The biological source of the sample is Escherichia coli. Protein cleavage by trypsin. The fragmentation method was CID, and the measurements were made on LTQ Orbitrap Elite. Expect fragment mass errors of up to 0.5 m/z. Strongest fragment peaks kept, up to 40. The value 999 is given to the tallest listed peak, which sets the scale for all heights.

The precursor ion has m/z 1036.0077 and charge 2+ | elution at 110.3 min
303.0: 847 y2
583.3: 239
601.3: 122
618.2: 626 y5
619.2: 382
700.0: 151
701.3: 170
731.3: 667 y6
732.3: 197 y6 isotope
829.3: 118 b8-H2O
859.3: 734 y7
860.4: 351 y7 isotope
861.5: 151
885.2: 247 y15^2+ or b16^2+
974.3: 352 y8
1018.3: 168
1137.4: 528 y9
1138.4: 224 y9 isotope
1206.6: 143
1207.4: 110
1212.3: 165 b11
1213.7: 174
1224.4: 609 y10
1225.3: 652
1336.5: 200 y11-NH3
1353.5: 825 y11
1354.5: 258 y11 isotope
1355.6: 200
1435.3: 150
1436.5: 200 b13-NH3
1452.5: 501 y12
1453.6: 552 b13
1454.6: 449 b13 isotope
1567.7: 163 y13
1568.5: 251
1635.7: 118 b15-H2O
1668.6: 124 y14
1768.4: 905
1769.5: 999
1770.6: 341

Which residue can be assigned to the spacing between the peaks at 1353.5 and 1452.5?
The interval measures 99.0 and matches valine (V), residue mass 99.1.

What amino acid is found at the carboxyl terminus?
The residue is arginine (R).

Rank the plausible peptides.
  GMLTTDVESYDKLSLDQR (confidence 0.99)